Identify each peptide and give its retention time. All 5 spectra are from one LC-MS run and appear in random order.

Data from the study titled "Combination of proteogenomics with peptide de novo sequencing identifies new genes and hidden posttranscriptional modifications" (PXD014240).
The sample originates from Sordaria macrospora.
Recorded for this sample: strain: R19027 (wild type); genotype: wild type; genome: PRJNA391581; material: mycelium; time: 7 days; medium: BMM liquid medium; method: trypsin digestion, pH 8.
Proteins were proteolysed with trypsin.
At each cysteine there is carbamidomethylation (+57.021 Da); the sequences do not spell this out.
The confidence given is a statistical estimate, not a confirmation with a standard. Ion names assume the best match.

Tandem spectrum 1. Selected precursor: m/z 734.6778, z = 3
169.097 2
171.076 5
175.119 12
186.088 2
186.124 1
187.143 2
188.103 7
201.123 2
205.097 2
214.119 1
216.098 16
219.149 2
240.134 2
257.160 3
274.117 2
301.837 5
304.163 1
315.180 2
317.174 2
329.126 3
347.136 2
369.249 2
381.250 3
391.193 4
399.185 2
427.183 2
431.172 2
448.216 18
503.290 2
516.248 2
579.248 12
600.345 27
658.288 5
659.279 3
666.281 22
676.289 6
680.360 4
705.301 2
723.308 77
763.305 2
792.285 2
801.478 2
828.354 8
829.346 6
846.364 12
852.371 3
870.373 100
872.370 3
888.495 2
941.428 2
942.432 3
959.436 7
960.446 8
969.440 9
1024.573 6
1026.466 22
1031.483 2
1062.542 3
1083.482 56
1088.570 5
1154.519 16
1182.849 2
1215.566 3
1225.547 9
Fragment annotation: 175.119: y1+, 186.088: AGG internal, 188.103: a2+, 201.123: LS internal, 205.097: FG internal, 214.119: GGV internal, 216.098: b2+, 304.163: y2+, 329.126: b3-H2O+, 347.136: b3+, 391.193: y3+, 427.183: y8-NH3++, 448.216: y4+, 579.248: y5+, 658.288: b6-H2O+, 659.279: b6-NH3+, 666.281: y6+, 676.289: b6+, 705.301: y7-H2O+, 723.308: y7+, 846.364: b8-H2O+, 852.371: y8-H2O+, 870.373: y8+, 959.436: b9-H2O+, 960.446: b9-NH3+, 969.440: y9+, 1026.466: y10+, 1031.483: b10-NH3+, 1083.482: y11+, 1154.519: y12+, 1215.566: b13-H2O+, 1225.547: y13+
Proposed peptides:
1. NTMTDLSTLAAGGVFGSMGSER (confident)
Recorded at 82.8 min

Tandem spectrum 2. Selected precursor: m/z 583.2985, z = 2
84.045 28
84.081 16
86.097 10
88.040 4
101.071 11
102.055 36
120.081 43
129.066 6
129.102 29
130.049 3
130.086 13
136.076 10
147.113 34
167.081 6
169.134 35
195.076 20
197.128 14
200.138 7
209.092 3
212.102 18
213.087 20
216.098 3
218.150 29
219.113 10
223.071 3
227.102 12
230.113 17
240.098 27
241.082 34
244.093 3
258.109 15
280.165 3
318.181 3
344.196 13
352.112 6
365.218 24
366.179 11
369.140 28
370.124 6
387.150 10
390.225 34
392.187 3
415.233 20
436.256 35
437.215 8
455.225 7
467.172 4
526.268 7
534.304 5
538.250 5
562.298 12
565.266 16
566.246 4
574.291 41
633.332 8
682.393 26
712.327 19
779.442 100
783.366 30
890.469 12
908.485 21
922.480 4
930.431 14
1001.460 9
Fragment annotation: 84.045: immonium E-H2O, 84.081: immonium K-NH3, 101.071: a1+, 102.055: immonium E, 120.081: immonium F, 129.102: y1-H2O+, 130.086: y1-NH3+, 147.113: y1+, 169.134: PV-CO internal, 197.128: PV internal, 200.138: y2-H2O+, 209.092: EP-H2O internal, 218.150: y2+, 219.113: FA internal, 227.102: EP internal, 230.113: a2+, 240.098: b2-H2O+, 241.082: b2-NH3+, 258.109: b2+, 318.181: VFA internal, 344.196: PVF internal, 365.218: y3+, 366.179: FAF internal, 369.140: b3-H2O+, 370.124: b3-NH3+, 387.150: b3+, 390.225: y7++, 415.233: PVFA internal, 436.256: y4+, 437.215: FAFA internal, 467.172: b4-NH3+, 562.298: PVFAF internal, 565.266: b5-H2O+, 566.246: b5-NH3+, 574.291: parent-H2O++, 682.393: y6+, 712.327: b6-H2O+, 779.442: y7+, 783.366: b7-H2O+, 890.469: y8-H2O+, 908.485: y8+, 930.431: b8-H2O+
Proposed peptides:
1. QEEPVFAFAK (confident)
Recorded at 49.6 min

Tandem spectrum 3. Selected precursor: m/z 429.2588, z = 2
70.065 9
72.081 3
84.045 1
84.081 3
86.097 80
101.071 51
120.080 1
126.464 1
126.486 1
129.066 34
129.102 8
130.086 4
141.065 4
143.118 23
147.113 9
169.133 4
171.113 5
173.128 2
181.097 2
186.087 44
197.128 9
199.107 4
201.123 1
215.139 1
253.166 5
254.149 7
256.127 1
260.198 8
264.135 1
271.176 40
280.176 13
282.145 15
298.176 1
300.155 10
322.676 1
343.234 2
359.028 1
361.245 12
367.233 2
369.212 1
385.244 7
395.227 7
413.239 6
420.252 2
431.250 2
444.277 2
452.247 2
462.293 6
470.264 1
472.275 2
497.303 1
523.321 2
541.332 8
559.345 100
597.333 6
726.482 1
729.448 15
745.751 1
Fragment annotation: 70.065: immonium P, 84.081: immonium K-NH3, 86.097: immonium L/I, 101.071: a2+, 129.066: b2+, 129.102: y1-H2O+, 130.086: y1-NH3+, 143.118: GL-CO internal, 147.113: y1+, 171.113: GL internal, 181.097: PT-H2O internal, 186.087: b3+, 197.128: TL-H2O internal, 199.107: PT internal, 215.139: TL internal, 260.198: y2+, 280.176: y5++, 282.145: PTT-H2O internal, 300.155: PTT internal, 343.234: y3-H2O+, 361.245: y3+, 369.212: GLPT internal, 413.239: LPTT internal, 420.252: parent-H2O++, 444.277: y4-H2O+, 462.293: y4+, 541.332: y5-H2O+, 559.345: y5+, 729.448: y7+
Proposed peptides:
1. GAGLPTTLK (confident)
Recorded at 27.1 min

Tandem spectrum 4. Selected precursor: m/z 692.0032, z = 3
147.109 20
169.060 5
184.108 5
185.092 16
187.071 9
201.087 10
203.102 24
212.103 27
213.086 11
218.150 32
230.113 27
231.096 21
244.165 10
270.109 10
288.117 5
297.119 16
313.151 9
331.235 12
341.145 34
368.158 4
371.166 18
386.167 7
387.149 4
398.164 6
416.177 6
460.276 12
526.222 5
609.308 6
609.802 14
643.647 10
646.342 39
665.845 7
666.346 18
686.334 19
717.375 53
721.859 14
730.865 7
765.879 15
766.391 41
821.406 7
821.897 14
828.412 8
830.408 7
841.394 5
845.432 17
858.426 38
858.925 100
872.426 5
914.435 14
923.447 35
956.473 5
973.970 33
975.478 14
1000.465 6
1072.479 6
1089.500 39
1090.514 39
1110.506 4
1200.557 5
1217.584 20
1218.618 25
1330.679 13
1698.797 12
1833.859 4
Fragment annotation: 169.060: EG-H2O internal, 187.071: EG internal, 201.087: AE internal, 203.102: TE-CO internal, 212.103: b3-H2O+, 213.086: TE-H2O internal, 218.150: y2+, 230.113: b3+, 231.096: TE internal, 270.109: TEG-H2O internal, 288.117: TEG internal, 331.235: y3+, 341.145: b4-H2O+, 386.167: EGQA internal, 387.149: AGEE internal, 398.164: b5-H2O+, 416.177: b5+, 460.276: y4+, 526.222: b6-H2O+, 609.308: y11++, 646.342: y6+, 665.845: y12++, 686.334: parent-NH3+++, 717.375: y7+, 721.859: y13-NH3++, 765.879: y14++, 821.406: y15-NH3++, 828.412: y8-NH3+, 845.432: y8+, 858.426: y16++, 914.435: y17-NH3++, 956.473: y9-H2O+, 1000.465: y19-NH3++, 1072.479: y10-NH3+, 1089.500: y10+, 1200.557: y11-NH3+, 1217.584: y11+, 1330.679: y12+, 1698.797: y16-NH3+
Proposed peptides:
1. GATEGQAELKDEQAGEEIAK (confident)
Recorded at 23.4 min

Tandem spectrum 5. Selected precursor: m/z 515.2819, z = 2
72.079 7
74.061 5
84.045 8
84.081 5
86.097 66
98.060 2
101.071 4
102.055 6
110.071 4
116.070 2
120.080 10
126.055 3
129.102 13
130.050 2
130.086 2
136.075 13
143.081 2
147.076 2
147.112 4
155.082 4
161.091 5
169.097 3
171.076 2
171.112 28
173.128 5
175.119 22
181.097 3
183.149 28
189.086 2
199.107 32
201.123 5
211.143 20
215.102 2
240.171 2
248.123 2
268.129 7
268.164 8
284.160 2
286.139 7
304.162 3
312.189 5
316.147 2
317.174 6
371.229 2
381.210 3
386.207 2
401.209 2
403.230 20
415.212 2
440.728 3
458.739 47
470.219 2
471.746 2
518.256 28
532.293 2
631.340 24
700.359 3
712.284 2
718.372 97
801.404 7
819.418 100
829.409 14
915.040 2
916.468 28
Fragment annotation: 72.079: immonium V, 74.061: immonium T, 84.045: immonium E-H2O, 86.097: immonium L/I, 102.055: immonium E, 161.091: TS-CO internal, 171.076: TS-H2O internal, 171.112: PT-CO internal, 173.128: SL-CO internal, 175.119: y1+, 181.097: PT-H2O internal, 183.149: a2+, 189.086: TS internal, 199.107: PT internal, 201.123: SL internal, 211.143: b2+, 215.102: DV internal, 268.129: PTS-H2O internal, 286.139: PTS internal, 304.162: y2+, 312.189: b3+, 316.147: SLD internal, 381.210: b4-H2O+, 386.207: y3-NH3+, 401.209: y7-H2O++, 403.230: y3+, 458.739: y8++, 518.256: y4+, 631.340: y5+, 700.359: y6-H2O+, 718.372: y6+, 801.404: y7-H2O+, 819.418: y7+, 916.468: y8+
Proposed peptides:
1. LPTSLDVER (confident)
Recorded at 36.1 min